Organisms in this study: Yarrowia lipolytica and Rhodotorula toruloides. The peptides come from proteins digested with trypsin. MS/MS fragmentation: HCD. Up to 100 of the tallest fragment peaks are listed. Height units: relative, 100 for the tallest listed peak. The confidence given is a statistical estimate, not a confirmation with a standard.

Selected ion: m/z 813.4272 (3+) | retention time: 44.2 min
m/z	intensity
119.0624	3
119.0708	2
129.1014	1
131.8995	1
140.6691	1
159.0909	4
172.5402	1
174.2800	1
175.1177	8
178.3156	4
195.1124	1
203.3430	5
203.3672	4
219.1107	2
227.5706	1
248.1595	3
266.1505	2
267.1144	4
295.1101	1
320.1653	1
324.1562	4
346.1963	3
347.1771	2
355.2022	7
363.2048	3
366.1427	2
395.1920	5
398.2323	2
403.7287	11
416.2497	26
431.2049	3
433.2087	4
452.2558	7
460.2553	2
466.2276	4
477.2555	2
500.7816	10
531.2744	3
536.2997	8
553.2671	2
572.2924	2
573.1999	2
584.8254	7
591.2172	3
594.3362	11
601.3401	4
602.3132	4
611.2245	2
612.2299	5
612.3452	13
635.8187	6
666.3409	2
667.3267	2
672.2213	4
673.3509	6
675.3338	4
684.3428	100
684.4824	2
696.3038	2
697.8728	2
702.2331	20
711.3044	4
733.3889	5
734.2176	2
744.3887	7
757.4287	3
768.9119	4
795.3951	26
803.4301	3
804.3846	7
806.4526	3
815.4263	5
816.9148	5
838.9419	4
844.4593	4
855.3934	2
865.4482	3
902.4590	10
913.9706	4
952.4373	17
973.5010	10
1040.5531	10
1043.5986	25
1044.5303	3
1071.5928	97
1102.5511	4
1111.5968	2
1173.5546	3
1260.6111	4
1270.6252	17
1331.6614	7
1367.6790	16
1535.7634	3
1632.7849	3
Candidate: RPLSASPPPPAPPEAASAAAADPATK (high, 99%)
Molecular formula: C107H172N30O35; Error: -0.2 ppm; Share of listed intensity explained: 71%; Observed mass: 2437.260 Da; Residues the ladder does not order: R1-S6, P13-E14, P23-A24, T25-K26
Interpreted peaks:
119.0708	b2-NH3²⁺
129.1014	y1-H2O
175.1177	b3-H2O²⁺
195.1124	int PP
248.1595	y2
266.1505	int PPA
324.1562	int PPE
346.1963	b7-H2O²⁺
355.2022	b7²⁺
363.2048	int PPPA
395.1920	int APPE
403.7287	b8²⁺
416.2497	y4
452.2558	b9²⁺
460.2553	int PPPPA
466.2276	int PPEAA
500.7816	b10²⁺
531.2744	y5
536.2997	b11²⁺
584.8254	b12²⁺
594.3362	b6-H2O
602.3132	y6
612.3452	b6
635.8187	y14²⁺
673.3509	y7
675.3338	y15-H2O²⁺
684.3428	y15²⁺
697.8728	b14²⁺
733.3889	b15²⁺
744.3887	y8
768.9119	b16²⁺
806.4526	b8
815.4263	y9
816.9148	y18²⁺
838.9419	b18-H2O²⁺
865.4482	y19²⁺
902.4590	y10
913.9706	y20²⁺
973.5010	y11
1043.5986	a11
1044.5303	y12
1071.5928	b11
1270.6252	y14
1367.6790	y15
1535.7634	y17